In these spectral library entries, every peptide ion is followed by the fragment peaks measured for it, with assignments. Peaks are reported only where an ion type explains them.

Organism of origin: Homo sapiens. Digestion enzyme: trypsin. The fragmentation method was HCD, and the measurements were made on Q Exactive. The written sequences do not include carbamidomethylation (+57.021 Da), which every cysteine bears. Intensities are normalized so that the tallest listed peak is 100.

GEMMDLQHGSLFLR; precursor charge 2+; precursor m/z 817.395
120.0802 23 Imm-F
159.0753 10 a2
173.1271 10 int(SL-CO)
175.1182 27 y1
187.0698 32 b2
201.1232 17 int(SL)
288.2020 10 y2
318.1098 24 b3
378.1134 23 int(MMD)
415.2342 15 y7²⁺
527.2979 12 y9-NH3²⁺
658.8378 10 y11²⁺
692.4069 73 y6
724.3596 15 y12²⁺
829.4634 100 y7
940.5003 14 y8-NH3
957.5231 54 y8
1070.6077 23 y9
1185.6272 37 y10
1316.6819 16 y11
Conf.: confident